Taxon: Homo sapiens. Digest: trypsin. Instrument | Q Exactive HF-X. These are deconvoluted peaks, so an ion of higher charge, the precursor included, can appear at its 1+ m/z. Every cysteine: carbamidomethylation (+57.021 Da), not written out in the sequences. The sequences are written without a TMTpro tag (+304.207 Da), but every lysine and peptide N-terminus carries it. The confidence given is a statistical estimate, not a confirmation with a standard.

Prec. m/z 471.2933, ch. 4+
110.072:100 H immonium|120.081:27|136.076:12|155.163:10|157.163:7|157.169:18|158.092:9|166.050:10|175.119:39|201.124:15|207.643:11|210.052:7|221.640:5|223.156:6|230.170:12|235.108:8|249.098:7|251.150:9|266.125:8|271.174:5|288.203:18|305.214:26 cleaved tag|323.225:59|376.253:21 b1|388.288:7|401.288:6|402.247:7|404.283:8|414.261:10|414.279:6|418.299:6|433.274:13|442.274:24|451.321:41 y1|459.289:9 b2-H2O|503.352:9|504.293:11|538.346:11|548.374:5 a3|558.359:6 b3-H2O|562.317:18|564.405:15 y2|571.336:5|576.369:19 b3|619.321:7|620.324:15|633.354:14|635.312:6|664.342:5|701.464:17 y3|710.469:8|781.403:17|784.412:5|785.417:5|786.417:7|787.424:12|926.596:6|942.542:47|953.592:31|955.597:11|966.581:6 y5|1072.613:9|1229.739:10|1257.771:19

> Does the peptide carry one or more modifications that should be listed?
Nope.

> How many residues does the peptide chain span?
11 residues long.

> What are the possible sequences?
ATVLNLHQHLK (confidence 0.99)

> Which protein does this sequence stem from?
Nesprin-2 (SYNE2, Q8WXH0), residues 4062 to 4072.

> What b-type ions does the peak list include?
b1 and b3.